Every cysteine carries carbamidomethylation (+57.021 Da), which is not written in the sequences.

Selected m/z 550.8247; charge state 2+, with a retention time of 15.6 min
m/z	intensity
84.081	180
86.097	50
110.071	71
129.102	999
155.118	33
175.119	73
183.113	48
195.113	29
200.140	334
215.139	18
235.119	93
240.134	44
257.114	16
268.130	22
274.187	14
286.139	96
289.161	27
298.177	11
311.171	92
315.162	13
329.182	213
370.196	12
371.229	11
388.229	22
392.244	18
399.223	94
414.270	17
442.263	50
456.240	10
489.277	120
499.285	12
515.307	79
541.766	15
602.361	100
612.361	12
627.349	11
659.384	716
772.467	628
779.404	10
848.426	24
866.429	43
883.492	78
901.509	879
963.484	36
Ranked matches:
1. AKELGLTNVR [0.99]
Formula: C47H85N15O15; Calculated mass: 1099.6350 Da; Share of listed intensity explained: 68%; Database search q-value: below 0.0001; From protein: Uncharacterized protein (SMACR_04504, A0A8S9A058); Protein positions: 233-242; Measured neutral mass: 1099.635 Da; Stretches of unproven order: none
Fragment matches:
175.12 y1+
274.19 y2+
388.23 y3+
489.28 y4+
602.36 y5+
659.38 y6+
772.47 y7+
901.51 y8+
515.31 y9++
200.14 b2+
329.18 b3+
442.26 b4+
499.29 b5+
883.49 y8-H2O+
183.11 b2-NH3+
311.17 b3-H2O+
298.18 b6-NH3++
414.27 a4+
215.14 LT internal
371.23 KEL internal
84.08 imm. K-NH3
86.10 imm. L/I

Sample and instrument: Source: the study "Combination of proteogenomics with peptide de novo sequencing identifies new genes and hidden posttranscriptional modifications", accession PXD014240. This one is from Sordaria macrospora. Sample details: strain: R19027 (wild type); genotype: wild type; genome: PRJNA391581; material: mycelium; time: 7 days; medium: BMM liquid medium; method: trypsin digestion, pH 8. Protease: trypsin.